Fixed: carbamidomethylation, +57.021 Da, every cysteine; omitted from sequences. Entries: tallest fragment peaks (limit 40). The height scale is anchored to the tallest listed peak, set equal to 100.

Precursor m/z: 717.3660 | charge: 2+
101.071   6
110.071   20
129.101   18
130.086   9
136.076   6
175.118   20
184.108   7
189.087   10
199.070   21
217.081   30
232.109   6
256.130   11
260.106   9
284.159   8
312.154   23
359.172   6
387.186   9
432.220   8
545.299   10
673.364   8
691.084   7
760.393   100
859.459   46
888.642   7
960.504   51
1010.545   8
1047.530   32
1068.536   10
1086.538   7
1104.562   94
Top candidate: DTLGSTVSQLQER (very strong, 99%)
Theoretical neutral mass: 1432.7158 Da
Error: +1.2 ppm
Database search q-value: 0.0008
Stretches of unproven order: D1-T2, Q11-E12
Assigned peaks: 175.118 = y1 +R, 432.220 = y3 +QE, 545.299 = y4 +L, 673.364 = y5 +Q, 760.393 = y6 +S, 859.459 = y7 +V, 960.504 = y8 +T, 1047.530 = y9 +S, 1104.562 = y10 +G, 217.081 = b2 +DT, 387.186 = b4 +LG, 199.070 = b2-H2O, 312.154 = b3-H2O, 189.087 = a2, 101.071 = Imm-Q

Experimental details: Proteins were digested with trypsin. MS/MS acquired on Q Exactive Plus.